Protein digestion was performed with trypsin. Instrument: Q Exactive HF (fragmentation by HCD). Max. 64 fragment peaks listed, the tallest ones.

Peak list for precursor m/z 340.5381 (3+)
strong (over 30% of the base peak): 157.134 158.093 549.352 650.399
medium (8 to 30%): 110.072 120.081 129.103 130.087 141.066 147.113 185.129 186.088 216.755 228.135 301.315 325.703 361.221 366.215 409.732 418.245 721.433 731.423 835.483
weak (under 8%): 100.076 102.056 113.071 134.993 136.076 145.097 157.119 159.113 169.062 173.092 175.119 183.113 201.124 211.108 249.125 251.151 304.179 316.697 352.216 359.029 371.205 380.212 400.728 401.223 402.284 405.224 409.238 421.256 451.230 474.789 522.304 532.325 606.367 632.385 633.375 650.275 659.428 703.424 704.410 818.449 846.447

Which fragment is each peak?
120.081 -> F immonium; 129.103 -> y1-18; 130.087 -> y1-17; 145.097 -> int. AT-28; 147.113 -> y1; 157.134 -> a2; 158.093 -> int. NA-28; 173.092 -> int. AT; 185.129 -> b2; 186.088 -> int. NA; 228.135 -> int. LN; 249.125 -> int. TF; 304.179 -> int. FR; 316.697 -> y5-18^2; 325.703 -> y5^2; 352.216 -> y6-18^2; 361.221 -> y6^2; 402.284 -> y3; 405.224 -> int. TFR; 409.238 -> y7-18^2; 409.732 -> y7-17^2; 418.245 -> y7^2; 474.789 -> y8^2; 532.325 -> y4-17; 549.352 -> y4; 632.385 -> y5-18; 633.375 -> y5-17; 650.399 -> y5; 703.424 -> y6-18; 704.410 -> y6-17; 721.433 -> y6; 818.449 -> y7-17; 835.483 -> y7

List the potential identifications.
ALNATFRVK
Match confidence: 0.99

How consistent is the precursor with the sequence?
The error is +0.1 ppm relative to the theoretical m/z of 340.5381.

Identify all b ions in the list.
b2.

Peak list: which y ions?
y1, y3, y4, y5, y6, y7 and y8.